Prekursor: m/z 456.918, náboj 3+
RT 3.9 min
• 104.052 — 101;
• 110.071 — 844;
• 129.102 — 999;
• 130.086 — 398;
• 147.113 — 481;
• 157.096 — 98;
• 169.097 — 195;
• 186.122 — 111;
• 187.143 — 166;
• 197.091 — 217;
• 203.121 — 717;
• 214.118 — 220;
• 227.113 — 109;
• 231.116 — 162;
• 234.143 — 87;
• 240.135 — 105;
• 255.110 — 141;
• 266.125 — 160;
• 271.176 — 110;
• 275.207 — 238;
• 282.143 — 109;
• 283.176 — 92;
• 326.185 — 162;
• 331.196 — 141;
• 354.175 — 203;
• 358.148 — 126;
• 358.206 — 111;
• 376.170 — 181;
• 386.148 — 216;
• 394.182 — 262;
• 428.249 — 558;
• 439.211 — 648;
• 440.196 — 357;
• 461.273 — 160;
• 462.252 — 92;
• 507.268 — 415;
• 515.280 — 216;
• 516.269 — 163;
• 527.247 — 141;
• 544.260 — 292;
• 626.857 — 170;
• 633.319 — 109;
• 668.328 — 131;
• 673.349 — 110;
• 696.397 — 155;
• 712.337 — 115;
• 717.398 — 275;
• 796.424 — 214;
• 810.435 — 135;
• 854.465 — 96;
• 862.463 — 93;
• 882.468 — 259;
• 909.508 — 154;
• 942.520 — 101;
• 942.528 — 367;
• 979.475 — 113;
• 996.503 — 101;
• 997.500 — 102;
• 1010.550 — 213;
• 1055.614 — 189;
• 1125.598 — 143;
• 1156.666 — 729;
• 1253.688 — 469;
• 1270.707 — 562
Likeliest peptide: HQQIPLHSPPSK, 0.99
Formula: C61H97N19O17; Calculated monoisotopic mass: 1367.7310 Da; Bonds covered: 9 of 11; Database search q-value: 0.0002; Stretches of unproven order: H1-Q2, P5-L6
Annotation:
  110.07 H immonium
  129.10 y1-H2O
  130.09 y1-NH3
  147.11 y1
  157.10 y3-H2O^2
  234.14 y2
  266.13 b2
  282.14 internal-SPP
  331.20 y3
  376.17 b3-H2O
  394.18 b3
  428.25 y4
  462.25 b8-H2O^2
  507.27 b4
  515.28 y5
  717.40 b6
  854.47 b7
  862.46 y8

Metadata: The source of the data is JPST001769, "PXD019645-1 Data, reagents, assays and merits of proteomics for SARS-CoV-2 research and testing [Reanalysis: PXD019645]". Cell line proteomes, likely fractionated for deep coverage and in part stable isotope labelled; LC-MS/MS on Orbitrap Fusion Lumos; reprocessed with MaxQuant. The protein sample was treated with trypsin for digestion. Analysis was carried out on Orbitrap Fusion Lumos.